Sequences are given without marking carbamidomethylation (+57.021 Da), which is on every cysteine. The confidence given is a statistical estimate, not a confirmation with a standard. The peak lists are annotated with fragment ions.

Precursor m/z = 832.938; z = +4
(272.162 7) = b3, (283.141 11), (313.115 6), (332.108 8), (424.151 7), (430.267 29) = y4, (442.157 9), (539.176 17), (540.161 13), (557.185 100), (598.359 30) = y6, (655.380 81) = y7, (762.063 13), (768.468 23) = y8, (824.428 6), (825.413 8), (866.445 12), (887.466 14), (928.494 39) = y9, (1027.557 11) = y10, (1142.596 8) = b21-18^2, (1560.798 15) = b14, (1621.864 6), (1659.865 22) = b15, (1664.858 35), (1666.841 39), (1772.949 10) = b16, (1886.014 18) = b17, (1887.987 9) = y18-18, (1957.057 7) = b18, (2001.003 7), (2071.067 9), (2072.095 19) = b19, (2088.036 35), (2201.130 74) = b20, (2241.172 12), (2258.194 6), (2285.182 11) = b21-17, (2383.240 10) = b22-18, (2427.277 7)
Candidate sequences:
#1 TVAVHSSADRDLK[Carbamyl]HVLLADETVCIGPAPSVK 0.30
#2 none of these 0.70

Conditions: Sample from Enterobacter cloacae. Sample details: strain: ATCC 23355; material: cell lysate; extract: streptavidin enrichment of click-labelled proteins. The protease used was trypsin. The data come from Q Exactive Plus. The peak lists were processed by MaxQuant, which moves fragments of known charge to their 1+ m/z.